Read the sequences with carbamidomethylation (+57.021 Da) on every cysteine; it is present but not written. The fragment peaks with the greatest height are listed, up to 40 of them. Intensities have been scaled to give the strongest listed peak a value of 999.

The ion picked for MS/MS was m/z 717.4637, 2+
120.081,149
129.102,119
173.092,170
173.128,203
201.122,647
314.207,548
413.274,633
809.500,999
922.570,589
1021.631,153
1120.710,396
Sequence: SLIVVLPVNVRPK (good)
Elemental formula: C67H120N18O16
Mass error: -0.1 ppm
Bonds covered: 5 of 12
Order not shown by the fragments: S1-L2, P7-K13
Assigned peaks: y7 = 809.50, y8 = 922.57, y10 = 1120.71, b2 = 201.12, b3 = 314.21, b4 = 413.27, y1-H2O = 129.10, a2 = 173.13

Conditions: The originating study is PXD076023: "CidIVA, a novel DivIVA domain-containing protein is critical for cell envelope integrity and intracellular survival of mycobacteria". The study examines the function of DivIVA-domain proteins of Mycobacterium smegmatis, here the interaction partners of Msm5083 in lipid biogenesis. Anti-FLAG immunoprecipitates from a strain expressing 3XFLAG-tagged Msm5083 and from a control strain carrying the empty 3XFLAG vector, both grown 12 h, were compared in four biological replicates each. Sample conditions: organism: Mycobacterium smegmatis; material: cell lysate immunoprecipitate; treatment: anti-FLAG pull-down; time: 12 h growth. Proteolysis: trypsin. Precursors were fragmented using HCD; instrument: orbitrap.